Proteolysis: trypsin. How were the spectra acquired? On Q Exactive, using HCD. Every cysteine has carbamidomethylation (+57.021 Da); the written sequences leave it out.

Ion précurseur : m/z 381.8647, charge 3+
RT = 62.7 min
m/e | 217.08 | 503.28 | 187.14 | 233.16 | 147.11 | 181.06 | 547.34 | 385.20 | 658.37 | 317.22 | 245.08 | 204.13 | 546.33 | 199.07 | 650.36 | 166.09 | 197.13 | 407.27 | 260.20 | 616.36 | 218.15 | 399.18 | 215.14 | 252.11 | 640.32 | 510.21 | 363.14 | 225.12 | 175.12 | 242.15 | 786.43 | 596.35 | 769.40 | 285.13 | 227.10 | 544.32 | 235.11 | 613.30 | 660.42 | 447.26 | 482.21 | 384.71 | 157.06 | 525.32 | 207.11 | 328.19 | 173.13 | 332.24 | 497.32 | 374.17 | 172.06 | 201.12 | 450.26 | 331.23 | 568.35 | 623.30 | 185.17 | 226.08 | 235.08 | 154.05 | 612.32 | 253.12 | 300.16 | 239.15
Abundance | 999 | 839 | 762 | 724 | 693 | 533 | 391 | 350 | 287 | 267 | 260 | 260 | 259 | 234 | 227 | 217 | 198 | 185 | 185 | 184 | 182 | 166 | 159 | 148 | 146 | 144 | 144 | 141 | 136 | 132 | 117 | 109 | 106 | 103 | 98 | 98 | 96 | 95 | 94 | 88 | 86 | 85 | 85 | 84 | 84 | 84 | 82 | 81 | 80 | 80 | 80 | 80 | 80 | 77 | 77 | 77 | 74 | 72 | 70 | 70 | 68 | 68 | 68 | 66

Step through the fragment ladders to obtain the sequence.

Precursor at m/z 381.8647 and 3+, hence neutral mass 1142.572 Da.

Stepping through the y ions from the C-terminus, beginning from water plus a proton (19.018):
y1 147.11: +128.09 = K
y2 260.20: +113.09 = L/I
y3 407.27: +147.07 = F
y4 544.32: +137.05 = H
y5 658.37: +114.05 = N
y6 786.43: +128.06 = Q
MH+ exceeds the last y ion by 357.15, corresponding to an unresolved gap

Reading, N- to C-terminus: <357.15>QNHFLK (unresolved stretches are given as masses). Leu and Ile weigh the same, so both are written L.

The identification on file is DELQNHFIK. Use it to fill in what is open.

Gap 357.15 -> DEL (357.154)
Total: 1142.572 Da calculated, 1142.572 Da from the precursor.

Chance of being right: 99%
Assigned peaks:
y1: 147.11
y3 2+: 204.13
a2: 217.08
b2: 245.08
y2: 260.20
y6-NH3 2+: 385.20
NHF internal: 399.18
y3: 407.27
y7 2+: 450.26
y4: 544.32
y5: 658.37
y6-NH3: 769.40
y6: 786.43